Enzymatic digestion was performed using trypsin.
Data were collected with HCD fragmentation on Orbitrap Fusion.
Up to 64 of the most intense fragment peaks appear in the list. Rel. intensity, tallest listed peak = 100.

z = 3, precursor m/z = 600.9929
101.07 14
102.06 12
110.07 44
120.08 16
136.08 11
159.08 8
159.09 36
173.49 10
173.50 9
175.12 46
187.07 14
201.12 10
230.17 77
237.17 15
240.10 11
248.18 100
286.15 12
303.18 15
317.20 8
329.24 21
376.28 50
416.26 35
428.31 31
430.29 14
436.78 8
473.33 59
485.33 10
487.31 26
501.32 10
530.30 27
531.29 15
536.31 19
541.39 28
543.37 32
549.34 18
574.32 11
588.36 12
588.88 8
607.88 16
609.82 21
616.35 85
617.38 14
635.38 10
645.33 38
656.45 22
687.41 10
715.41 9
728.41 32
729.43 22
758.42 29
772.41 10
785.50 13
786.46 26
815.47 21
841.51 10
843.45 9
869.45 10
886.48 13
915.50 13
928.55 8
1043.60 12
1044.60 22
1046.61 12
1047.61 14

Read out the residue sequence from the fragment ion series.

The 3+ precursor ion, m/z 600.9929, has neutral mass 1799.957 Da.

y ions read from the C-terminal end; the starting point is water plus a proton (19.018):
y1 175.12: +156.10 = R
y2 303.18: +128.06 = Q
y4 530.30: +227.12 = a gap that fits A + R, or L/I + N, or Q + V (order open)
y5 645.33: +115.03 = D
y6 758.42: +113.09 = L/I
y7 886.48: +128.06 = Q
MH+ exceeds the last y ion by 914.48, corresponding to a gap, left open

b ions read from the N-terminal end; the starting point is a proton (1.007):
b1 317.20: +316.19 = S with the terminal +229.16
b3 487.31: +170.11 = a gap that fits A + V, or G + L/I (order open)
b4 616.35: +129.04 = E
b5 729.43: +113.08 = L/I
b6 786.46: +57.03 = G
b7 915.50: +129.04 = E

Result: [TMT6plex]-S[170.11]ELGEQLD[227.12]QR, incomplete where a mass is shown. L is written for L/I.

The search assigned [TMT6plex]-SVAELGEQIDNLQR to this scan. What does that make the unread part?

VA weighs 170.106, for the gap of 170.11.
NL weighs 227.127, for the gap of 227.12.
Calculated mass 1799.958 Da; observed 1799.957 Da.

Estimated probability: 99%
Interpreted peaks: [(175.12, "y1"), (303.18, "y2"), (530.30, "y4"), (645.33, "y5"), (758.42, "y6"), (886.48, "y7"), (317.20, "b1"), (487.31, "b3"), (616.35, "b4"), (729.43, "b5"), (786.46, "b6"), (915.50, "b7"), (286.15, "y2-NH3"), (869.45, "y7-NH3"), (588.36, "a4"), (101.07, "Imm-Q"), (102.06, "Imm-E"), (230.17, "tag ion")]